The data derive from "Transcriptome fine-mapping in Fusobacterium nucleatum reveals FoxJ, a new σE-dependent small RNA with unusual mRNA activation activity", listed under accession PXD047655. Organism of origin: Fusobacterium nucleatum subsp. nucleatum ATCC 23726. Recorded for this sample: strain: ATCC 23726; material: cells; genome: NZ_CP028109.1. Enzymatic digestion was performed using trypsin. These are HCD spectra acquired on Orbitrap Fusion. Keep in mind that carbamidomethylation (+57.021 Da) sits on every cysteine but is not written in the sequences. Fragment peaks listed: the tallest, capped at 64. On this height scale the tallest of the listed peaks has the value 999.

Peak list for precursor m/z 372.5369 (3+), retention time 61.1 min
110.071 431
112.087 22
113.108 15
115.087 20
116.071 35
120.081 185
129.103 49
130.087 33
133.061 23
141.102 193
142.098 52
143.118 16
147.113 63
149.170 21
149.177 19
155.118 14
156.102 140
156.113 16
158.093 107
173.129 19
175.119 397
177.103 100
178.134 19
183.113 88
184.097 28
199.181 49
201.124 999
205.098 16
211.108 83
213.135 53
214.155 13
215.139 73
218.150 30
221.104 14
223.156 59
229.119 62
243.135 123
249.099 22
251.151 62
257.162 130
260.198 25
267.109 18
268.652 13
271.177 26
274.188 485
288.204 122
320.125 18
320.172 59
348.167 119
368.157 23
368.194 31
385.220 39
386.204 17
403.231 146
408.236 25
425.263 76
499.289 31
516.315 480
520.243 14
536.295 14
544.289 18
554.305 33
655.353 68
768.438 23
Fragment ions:
Imm-H	110.071
Imm-R-NH3	112.087
y1-NH3	158.093
y1	175.119
a2	183.113
b2	211.108
y3++	213.135
y4-H2O++	268.652
y2-NH3	271.177
y2	288.204
a3	320.172
b3	348.167
TEH internal	368.157
y3-NH3	408.236
y3	425.263
y4-H2O	536.295
b5-H2O	544.289
y4	554.305
y5	655.353
y6	768.438
First choice: IN(-17.03)HLTEHLR - 70%
Measured neutral mass: 1114.589 Da